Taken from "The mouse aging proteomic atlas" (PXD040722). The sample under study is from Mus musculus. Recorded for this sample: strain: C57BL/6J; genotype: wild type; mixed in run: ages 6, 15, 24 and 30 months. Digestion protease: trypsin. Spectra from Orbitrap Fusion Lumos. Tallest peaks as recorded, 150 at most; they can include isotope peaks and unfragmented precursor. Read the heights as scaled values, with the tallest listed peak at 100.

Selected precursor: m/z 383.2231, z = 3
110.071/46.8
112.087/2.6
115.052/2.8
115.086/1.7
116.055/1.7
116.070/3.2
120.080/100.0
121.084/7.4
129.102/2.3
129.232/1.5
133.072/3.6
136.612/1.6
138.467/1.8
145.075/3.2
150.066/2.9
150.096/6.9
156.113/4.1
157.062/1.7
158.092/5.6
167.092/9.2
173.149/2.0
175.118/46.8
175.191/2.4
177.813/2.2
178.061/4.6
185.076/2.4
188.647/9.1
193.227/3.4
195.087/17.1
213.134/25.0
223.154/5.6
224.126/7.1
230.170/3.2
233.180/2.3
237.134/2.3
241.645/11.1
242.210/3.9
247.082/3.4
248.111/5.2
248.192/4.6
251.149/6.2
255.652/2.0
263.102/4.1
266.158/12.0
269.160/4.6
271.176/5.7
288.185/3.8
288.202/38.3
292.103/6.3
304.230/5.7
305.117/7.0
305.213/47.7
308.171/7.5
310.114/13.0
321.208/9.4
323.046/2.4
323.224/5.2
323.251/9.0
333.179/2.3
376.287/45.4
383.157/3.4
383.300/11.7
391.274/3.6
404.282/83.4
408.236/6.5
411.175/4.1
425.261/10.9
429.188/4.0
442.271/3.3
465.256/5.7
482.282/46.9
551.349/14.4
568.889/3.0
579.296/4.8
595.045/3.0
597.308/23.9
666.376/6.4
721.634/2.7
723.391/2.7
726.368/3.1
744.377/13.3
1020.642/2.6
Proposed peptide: [TMTpro]-VFN[Deamidated]GHLR
Confidence: near certain
Runners-up: -
Modifications: a TMTpro tag on the N-terminus and deamidation on N3 | Molecular formula: C46[13C]7H83N13[15N]2O13 | Theoretical neutral mass: 1146.6470 Da | Error: +0.4 ppm | Intensity explained: 75% | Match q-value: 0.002 | From protein: Suppressor of tumorigenicity 14 protein homolog (St14, P56677) | Location: 89-95
Fragment annotation: 120.08 [imm(F)] | 404.28 [b1] | 305.21 [cleaved tag] | 482.28 [y4] | 110.07 [imm(H)] | 175.12 [y1] | 376.29 [a1] | 288.20 [y2] | 213.13 [y3^2+] | 597.31 [y5] | 195.09 [internal-GH] | 551.35 [b2] | 744.38 [y6] | 310.11 [internal-N[Deamidated]GH] | 241.65 [y4^2+] | 425.26 [y3] | 167.09 [internal-GH-28] | 308.17 [internal-GHL] | 121.08 [imm(F) 13C] | 408.24 [y3-17] | 666.38 [b3] | 251.15 [internal-HL] | 465.26 [y4-17] | 271.18 [y2-17] | 158.09 [y1-17] | 223.15 [internal-HL-28] | 263.10 [internal-FN[Deamidated]] | 723.39 [b4] | 112.09 [imm(R-17)]